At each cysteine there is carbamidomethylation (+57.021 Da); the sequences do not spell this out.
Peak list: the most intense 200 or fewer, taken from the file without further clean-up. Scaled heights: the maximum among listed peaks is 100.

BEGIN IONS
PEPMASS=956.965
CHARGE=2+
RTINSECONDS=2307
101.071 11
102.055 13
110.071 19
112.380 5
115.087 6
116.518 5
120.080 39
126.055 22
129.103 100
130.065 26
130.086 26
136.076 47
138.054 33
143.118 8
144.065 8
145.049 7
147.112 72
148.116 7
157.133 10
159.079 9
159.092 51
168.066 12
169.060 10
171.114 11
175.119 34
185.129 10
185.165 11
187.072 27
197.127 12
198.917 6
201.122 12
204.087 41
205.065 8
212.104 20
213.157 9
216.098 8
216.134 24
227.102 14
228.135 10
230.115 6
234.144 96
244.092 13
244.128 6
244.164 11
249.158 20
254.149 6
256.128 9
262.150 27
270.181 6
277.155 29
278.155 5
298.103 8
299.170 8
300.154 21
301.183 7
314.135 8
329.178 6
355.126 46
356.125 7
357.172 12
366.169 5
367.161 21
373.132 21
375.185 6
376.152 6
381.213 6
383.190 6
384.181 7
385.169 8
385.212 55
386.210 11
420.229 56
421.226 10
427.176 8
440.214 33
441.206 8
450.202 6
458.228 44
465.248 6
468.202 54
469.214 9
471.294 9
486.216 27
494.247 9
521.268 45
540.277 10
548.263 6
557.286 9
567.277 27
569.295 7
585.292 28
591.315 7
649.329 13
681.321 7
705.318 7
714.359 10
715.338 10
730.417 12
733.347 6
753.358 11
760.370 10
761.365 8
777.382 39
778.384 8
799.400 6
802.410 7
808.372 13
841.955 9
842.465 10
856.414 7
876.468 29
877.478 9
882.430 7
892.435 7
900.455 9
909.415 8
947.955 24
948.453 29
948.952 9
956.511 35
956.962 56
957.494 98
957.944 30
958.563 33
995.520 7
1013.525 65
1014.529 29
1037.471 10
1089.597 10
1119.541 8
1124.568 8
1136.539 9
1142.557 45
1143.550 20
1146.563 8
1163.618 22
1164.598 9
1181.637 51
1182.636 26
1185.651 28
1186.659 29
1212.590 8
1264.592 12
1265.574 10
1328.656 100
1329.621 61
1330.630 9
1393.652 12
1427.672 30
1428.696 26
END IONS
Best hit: EGEGLVWEHVQQTWSK
Chance of being right: 99%
Modified residues: none; Theoretical neutral mass: 1911.9115 Da; Matched intensity: 49%; Cleavages seen: 15 of 15; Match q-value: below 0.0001; Residues whose order the peaks leave open: none
Matched peaks:
- y1 +K, 147.11
- y2 +S, 234.14
- y3 +W, 420.23
- y4 +T, 521.27
- y5 +Q, 649.33
- y6 +Q, 777.38
- y7 +V, 876.47
- y8 +H, 1013.53
- y9 +E, 1142.56
- y10 +W, 1328.66
- y11++ +V, 714.36
- y13++ +GL, 799.40
- y15++ +GE, 892.44
- b2 +EG, 187.07
- b4 +EG, 373.13
- b5 +L, 486.22
- b6 +V, 585.29
- b9 +WEH, 1037.47
- b10 +V, 1136.54
- b11 +Q, 1264.59
- y1-H2O, 129.10
- y1-NH3, 130.09
- y2-H2O, 216.13
- y6-NH3, 760.37
- y8-H2O, 995.52
- y9-H2O, 1124.57
- b2-H2O, 169.06
- b3-H2O, 298.10
- b4-H2O, 355.13
- b5-H2O, 468.20
- b6-H2O, 567.28
- b7-H2O, 753.36
- a1, 102.06
- a2, 159.08
- a5, 458.23
- precursor-H2O++, 947.96
- precursor++, 956.96
- GL-CO internal, 143.12
- GL internal, 171.11
- QT-H2O internal, 212.10
- VQ internal, 228.14
- QT internal, 230.12
- GEG internal, 244.09
- GLV internal, 270.18
- EGL internal, 300.15
- Q immonium, 101.07
- H immonium, 110.07
- W immonium, 159.09
- y1 isotope, 148.12
- y6 isotope, 778.38
- y7 isotope, 877.48
- precursor-H2O++ isotope, 948.45
- precursor-H2O++ 2nd isotope, 948.95
- y8 isotope, 1014.53

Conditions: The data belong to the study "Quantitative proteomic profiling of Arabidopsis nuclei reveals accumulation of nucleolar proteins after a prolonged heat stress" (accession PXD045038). Organism: Arabidopsis thaliana. The study asks how heat stress changes the nuclear proteome of Arabidopsis seedlings. Nuclei were isolated from 15-day-old Col-0 seedlings at 22 °C, after 37 °C for 4 h or 24 h, and after 24 h recovery at 22 °C, with three biological replicates each, and analysed by label-free quantification. The sample: strain: Col-0; material: seedling nuclei; time: 15-day-old seedlings; medium: MS medium with 1% sucrose; extract: nuclear protein extract. The proteins had been digested by trypsin. Mass spectrometer used: Q Exactive Plus.